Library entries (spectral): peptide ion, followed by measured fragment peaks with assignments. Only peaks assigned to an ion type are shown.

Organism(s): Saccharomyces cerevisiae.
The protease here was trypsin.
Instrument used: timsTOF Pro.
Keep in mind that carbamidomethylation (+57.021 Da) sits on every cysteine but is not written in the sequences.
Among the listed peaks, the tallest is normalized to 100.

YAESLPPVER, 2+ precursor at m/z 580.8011
'207.113' '3.2' = a2 / '235.109' '9.0' = b2 / '288.118' '4.1' = int AES / '330.168' '6.8' = int ESL / '451.181' '11.2' = b4 / '500.283' '6.6' = y4 / '546.257' '8.9' = b5-H2O / '597.332' '100.0' = y5
'710.418' '13.4' = y6 / '797.450' '12.2' = y7 / '908.483' '2.8' = y8-H2O / '926.485' '11.4' = y8 / '997.537' '4.7' = y9
Posterior probability: 0.99

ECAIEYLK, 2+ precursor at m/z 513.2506
'243.131' '4.9' = int IE / '260.196' '12.4' = y2 / '262.087' '3.5' = a2 / '272.069' '13.9' = b2-H2O / '275.100' '2.8' = int EY-H2O / '290.079' '7.8' = b2 / '293.114' '2.6' = int EY / '314.172' '10.6' = int AIE
'343.106' '27.7' = b3-H2O / '361.117' '3.6' = b3 / '406.198' '15.5' = int IEY / '423.259' '38.1' = y3 / '439.727' '2.2' = y7-H2O²⁺ / '456.191' '4.4' = b4-H2O / '474.203' '4.7' = b4 / '477.235' '8.9' = int AIEY
'534.292' '23.6' = y4-H2O / '552.301' '77.8' = y4 / '585.231' '11.1' = b5-H2O / '665.384' '46.9' = y5 / '718.404' '3.9' = y6-H2O / '736.420' '100.0' = y6 / '879.432' '2.0' = y7-NH3 / '896.455' '21.6' = y7
Posterior probability: 0.99